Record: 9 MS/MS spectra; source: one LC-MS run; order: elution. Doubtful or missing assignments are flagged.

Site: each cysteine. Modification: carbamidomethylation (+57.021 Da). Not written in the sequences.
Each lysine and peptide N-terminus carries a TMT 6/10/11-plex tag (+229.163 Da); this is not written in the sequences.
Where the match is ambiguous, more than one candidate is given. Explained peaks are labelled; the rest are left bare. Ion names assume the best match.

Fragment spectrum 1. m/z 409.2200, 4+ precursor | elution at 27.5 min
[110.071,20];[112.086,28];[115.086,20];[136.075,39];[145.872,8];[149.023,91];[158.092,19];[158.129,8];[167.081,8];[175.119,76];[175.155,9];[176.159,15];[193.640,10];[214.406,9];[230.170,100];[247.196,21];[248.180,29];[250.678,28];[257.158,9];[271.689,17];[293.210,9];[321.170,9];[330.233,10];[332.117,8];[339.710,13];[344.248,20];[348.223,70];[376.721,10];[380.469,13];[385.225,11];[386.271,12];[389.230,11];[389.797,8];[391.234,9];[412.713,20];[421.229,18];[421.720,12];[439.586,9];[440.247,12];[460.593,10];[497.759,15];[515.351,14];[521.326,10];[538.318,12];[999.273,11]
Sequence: unknown

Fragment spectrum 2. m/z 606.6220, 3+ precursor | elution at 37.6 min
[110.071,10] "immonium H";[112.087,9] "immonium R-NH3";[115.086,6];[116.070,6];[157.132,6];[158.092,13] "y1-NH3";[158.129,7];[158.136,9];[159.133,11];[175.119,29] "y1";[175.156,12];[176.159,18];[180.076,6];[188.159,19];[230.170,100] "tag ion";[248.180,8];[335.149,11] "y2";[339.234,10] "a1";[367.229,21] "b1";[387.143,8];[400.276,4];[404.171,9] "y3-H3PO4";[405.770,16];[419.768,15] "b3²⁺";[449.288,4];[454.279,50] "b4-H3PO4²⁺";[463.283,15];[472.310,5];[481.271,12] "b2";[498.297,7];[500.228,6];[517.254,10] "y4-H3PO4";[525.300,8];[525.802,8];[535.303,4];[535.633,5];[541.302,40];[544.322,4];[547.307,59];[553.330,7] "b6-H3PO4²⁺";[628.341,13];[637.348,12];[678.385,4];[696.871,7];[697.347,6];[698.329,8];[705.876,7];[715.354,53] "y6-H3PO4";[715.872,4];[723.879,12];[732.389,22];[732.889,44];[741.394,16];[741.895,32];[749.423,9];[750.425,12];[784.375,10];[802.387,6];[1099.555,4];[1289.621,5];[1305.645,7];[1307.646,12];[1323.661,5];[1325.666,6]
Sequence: HNKS(ph)PTLS(ph)CR
Confidence: 95%
Protein: Rho GTPase-activating protein 21 (ARHGAP21, Q5T5U3) | Order not fixed by the main ion series: S4-S8

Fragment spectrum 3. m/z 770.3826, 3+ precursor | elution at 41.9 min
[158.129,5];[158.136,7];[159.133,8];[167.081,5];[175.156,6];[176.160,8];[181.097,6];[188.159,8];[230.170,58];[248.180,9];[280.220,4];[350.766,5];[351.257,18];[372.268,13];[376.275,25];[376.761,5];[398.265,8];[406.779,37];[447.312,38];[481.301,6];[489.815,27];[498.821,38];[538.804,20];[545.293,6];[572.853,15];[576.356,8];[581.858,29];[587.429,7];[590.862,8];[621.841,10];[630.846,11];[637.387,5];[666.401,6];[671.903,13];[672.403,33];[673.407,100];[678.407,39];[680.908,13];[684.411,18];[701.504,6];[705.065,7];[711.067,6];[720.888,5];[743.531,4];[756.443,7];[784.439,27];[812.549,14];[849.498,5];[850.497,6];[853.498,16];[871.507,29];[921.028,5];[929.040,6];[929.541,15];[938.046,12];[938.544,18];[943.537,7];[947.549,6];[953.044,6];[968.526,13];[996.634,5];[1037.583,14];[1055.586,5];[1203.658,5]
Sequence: not identified

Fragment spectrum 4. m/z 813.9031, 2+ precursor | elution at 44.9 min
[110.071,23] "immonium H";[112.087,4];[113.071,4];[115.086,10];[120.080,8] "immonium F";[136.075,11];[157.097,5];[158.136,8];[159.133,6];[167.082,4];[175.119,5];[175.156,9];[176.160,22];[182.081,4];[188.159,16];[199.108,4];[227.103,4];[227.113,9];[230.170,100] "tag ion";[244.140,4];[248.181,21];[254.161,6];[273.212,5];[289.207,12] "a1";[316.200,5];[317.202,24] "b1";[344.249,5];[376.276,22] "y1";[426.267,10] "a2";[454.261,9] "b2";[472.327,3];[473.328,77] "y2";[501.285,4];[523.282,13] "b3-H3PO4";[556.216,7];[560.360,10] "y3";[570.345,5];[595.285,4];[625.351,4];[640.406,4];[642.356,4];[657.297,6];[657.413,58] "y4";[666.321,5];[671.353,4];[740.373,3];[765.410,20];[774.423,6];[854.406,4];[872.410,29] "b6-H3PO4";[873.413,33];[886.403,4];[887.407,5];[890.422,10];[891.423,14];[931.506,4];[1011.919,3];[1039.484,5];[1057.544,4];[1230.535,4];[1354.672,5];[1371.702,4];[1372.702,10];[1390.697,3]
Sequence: SHS(ph)FSDPSPK
Confidence: 75%
Not ruled out: SHSFS(ph)DPSPK (20%)

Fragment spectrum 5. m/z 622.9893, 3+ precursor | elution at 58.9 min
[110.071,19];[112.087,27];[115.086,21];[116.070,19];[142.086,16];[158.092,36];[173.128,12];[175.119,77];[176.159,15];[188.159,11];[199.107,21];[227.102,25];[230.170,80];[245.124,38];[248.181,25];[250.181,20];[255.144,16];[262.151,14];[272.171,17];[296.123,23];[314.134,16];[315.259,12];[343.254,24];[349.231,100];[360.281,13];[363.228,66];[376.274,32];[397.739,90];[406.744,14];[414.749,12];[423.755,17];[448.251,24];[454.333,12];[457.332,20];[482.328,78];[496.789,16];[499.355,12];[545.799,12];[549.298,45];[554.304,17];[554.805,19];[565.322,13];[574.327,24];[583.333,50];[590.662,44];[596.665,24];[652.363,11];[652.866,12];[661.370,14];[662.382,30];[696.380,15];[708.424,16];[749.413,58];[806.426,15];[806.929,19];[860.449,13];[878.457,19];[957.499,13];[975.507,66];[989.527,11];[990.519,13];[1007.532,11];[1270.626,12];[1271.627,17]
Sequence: unassigned

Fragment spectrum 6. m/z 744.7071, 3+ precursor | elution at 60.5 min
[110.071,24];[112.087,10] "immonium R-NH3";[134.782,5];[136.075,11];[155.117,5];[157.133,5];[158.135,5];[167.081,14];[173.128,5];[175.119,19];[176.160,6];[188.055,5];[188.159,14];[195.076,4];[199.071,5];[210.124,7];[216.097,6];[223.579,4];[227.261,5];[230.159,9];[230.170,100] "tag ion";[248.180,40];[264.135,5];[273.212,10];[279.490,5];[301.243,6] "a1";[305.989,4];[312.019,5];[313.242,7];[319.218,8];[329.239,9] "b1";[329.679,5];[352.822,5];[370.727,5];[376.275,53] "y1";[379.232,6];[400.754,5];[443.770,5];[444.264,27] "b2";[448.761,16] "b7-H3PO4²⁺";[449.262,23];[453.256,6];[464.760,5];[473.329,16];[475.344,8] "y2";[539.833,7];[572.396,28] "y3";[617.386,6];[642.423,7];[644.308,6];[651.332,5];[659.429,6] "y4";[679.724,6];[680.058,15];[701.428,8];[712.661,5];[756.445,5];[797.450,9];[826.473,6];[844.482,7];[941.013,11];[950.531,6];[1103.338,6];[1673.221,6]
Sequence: VDVGRAS(ph)PLS(ph)SDSPVK
Confidence: 50%
Not ruled out: VDVGRAS(ph)PLSS(ph)DSPVK (45%)
Protein: C2 domain-containing protein 2 (C2CD2, Q9Y426)

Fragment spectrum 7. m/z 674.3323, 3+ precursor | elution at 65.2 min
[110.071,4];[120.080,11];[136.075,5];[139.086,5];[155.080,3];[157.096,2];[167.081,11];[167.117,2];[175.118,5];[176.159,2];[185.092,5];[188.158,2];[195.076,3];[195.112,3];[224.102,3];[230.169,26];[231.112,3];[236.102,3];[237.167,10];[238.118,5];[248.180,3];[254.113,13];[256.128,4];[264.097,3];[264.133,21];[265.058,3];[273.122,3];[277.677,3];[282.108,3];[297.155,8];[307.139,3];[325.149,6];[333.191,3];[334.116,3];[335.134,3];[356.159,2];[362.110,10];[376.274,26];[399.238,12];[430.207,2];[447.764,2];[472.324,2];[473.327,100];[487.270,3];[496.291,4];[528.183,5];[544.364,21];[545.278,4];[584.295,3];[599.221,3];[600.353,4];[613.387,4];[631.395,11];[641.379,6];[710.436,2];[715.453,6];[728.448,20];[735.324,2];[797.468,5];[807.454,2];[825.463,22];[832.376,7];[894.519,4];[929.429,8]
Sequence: no confident match

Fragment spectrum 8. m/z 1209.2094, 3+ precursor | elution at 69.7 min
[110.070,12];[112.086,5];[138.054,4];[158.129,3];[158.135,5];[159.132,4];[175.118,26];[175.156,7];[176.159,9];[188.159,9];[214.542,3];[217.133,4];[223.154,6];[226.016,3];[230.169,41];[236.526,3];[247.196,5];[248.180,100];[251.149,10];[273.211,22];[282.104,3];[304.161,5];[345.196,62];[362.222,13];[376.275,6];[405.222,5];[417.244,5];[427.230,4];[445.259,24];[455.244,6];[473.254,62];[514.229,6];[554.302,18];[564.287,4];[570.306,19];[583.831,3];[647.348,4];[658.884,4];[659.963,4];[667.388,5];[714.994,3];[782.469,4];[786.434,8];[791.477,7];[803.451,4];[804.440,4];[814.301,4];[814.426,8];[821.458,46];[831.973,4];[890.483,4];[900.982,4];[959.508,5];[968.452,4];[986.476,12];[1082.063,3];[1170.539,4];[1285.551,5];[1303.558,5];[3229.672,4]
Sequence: not identified

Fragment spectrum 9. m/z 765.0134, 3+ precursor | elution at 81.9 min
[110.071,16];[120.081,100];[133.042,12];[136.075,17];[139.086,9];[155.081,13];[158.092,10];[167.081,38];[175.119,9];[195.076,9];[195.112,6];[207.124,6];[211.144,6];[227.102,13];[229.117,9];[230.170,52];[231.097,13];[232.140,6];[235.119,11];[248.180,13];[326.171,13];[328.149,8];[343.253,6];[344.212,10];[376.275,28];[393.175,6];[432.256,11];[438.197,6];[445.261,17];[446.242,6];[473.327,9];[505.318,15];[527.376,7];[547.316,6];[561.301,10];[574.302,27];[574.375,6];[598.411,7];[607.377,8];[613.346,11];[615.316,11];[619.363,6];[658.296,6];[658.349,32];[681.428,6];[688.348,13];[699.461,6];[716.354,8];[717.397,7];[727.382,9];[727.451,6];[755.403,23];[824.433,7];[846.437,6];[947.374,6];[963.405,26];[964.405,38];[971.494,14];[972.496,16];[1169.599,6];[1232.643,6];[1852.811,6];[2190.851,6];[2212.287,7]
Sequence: unassigned

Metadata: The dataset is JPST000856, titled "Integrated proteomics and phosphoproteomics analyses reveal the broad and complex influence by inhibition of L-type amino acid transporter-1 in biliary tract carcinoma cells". Source organism: Homo sapiens. Sample conditions: strain: KKU-213; material: biliary tract cancer cells; extract: IMAC phosphopeptide enrichment. Proteins were subjected to digestion with trypsin. Instrument used: Q Exactive.